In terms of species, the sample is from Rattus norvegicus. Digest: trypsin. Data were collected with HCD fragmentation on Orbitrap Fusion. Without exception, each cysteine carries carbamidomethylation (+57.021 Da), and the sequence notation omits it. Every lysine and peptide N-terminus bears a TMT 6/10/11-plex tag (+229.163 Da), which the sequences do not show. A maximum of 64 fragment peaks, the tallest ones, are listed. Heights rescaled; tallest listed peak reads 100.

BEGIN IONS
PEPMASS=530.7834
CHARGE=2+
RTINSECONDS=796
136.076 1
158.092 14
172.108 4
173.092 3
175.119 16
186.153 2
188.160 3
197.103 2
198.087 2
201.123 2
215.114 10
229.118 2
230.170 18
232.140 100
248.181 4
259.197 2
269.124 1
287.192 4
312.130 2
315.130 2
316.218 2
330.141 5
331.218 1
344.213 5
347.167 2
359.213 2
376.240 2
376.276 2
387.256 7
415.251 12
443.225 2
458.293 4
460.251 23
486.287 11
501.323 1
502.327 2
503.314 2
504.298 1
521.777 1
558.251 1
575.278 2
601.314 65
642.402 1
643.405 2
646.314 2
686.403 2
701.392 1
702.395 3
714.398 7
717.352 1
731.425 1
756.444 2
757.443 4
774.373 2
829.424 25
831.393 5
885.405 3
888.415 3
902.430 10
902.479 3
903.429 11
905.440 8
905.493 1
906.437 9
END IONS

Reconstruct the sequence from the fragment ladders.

In neutral form, the 2+ precursor at m/z 530.7834 has a mass of 1059.552 Da.

Take water plus a proton (19.018) as the start and read the y series from the C-terminus:
y1 175.119: +156.101 = R
y2 232.140: +57.021 = G
y3 347.167: +115.027 = D
y4 460.251: +113.084 = L/I
y5 575.278: +115.027 = D
y6 646.314: +71.036 = A
y7 717.352: +71.038 = A
y8 774.373: +57.021 = G
From: last y ion; to: whole peptide (MH+); difference: 286.19 = G with the terminal +229.16

Series: b; read from: N-terminus; start: a proton (1.007):
b1 287.192: +286.185 = G with the terminal +229.16
b2 344.213: +57.021 = G
b3 415.251: +71.038 = A
b4 486.287: +71.036 = A
b5 601.314: +115.027 = D
b6 714.398: +113.084 = L/I
b7 829.424: +115.026 = D
Interval from the last b ion to the full peptide (MH+ less H2O): 213.12 = a gap, perhaps G + R, or N + V

Record: peptide GGAADLDGR, matched; mass 1059.551 Da, calculated. The mass differences alone cannot distinguish L from I.

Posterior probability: 99%
Labelled peaks: [(175.12, "y1 +R"), (232.14, "y2 +G"), (347.17, "y3 +D"), (460.25, "y4 +L"), (575.28, "y5 +D"), (646.31, "y6 +A"), (717.35, "y7 +A"), (774.37, "y8 +G"), (287.19, "b1 +G"), (344.21, "b2 +G"), (415.25, "b3 +A"), (486.29, "b4 +A"), (601.31, "b5 +D"), (714.40, "b6 +L"), (829.42, "b7 +D"), (158.09, "y1-NH3"), (215.11, "y2-NH3"), (330.14, "y3-NH3"), (443.23, "y4-NH3"), (558.25, "y5-NH3"), (259.20, "a1"), (316.22, "a2"), (387.26, "a3"), (458.29, "a4"), (686.40, "a6"), (521.78, "precursor-H2O²⁺"), (201.12, "DL-CO internal"), (229.12, "DL internal"), (315.13, "GAAD internal"), (230.17, "intact tag")]